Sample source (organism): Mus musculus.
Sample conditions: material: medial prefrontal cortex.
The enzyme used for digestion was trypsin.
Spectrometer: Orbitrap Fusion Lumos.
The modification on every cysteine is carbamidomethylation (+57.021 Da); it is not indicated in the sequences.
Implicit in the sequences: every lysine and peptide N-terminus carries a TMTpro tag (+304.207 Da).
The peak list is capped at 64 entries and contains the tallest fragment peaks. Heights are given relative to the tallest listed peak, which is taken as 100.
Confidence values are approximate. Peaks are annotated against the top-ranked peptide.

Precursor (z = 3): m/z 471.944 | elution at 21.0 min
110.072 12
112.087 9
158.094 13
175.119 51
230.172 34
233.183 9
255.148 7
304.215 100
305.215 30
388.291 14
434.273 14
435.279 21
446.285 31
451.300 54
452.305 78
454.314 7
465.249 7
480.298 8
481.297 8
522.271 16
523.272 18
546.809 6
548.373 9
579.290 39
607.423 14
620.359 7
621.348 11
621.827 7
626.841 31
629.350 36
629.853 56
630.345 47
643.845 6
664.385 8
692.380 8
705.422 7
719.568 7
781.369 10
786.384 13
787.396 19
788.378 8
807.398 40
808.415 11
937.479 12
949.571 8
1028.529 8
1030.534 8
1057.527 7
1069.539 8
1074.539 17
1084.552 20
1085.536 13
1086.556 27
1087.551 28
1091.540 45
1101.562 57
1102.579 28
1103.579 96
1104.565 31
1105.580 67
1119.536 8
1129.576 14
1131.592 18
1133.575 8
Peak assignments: 175.12 is y1 +R, 607.42 is y2 +K, 304.22 is y2^2, 949.57 is y6, 465.25 is b1 +C, 522.27 is b2 +G, 579.29 is b3 +G, 692.38 is b4 +I, 807.40 is b5 +D, 620.36 is b6^2 +K, 158.09 is y1-17, 705.42 is y3-17, 112.09 is imm R-17, 305.22 is tag ion
Best hit: CGGIDKR
Chance of being right: 99%
Mods: only the fixed ones
Formula: C47[13C]14H106N14[15N]4O17S
Matched intensity: 24%
Bond coverage: 6 of 6
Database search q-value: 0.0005
Neutral mass: 1412.810 Da
Residues the ladder does not order: none